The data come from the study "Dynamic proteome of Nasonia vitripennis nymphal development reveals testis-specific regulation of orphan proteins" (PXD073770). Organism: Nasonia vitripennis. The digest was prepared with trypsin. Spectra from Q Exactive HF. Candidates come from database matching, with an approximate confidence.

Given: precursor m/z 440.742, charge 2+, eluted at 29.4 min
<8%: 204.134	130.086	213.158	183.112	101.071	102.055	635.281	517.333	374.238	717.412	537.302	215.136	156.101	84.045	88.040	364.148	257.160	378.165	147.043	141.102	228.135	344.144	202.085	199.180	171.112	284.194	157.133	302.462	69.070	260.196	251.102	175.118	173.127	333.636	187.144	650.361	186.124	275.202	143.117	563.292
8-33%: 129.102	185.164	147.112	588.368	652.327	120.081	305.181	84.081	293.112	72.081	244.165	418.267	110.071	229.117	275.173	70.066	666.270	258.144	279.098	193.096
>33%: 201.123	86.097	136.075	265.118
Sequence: YEAVLTGK [very strong]
Monoisotopic mass: 879.4702 Da
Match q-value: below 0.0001
Measured neutral mass: 879.469 Da
Residues whose order the peaks leave open: none
Peak labels: y1 (147.112); y2 (204.134); y3 (305.181); y4 (418.267); y5 (517.333); y6 (588.368); y7 (717.412); b2 (293.112); b3 (364.148); y1-H2O (129.102); y1-NH3 (130.086); y2-H2O (186.124); y4-NH3 2+ (201.123); a2 (265.118); AV-CO internal (143.117); AV internal (171.112); VL-CO internal (185.164); LT-CO internal (187.144); VL internal (213.158); LT internal (215.136); AVL internal (284.194); imm(V) (72.081); imm(E-H2O) (84.045); imm(K-NH3) (84.081); imm(L/I) (86.097); imm(E) (102.055); imm(Y) (136.075)
Looks chimeric with: DIDYVQK (2+), giving b2 (229.117); y2 (275.173); b3 (344.144); y3 (374.238); y4 (537.302); y5 (652.327)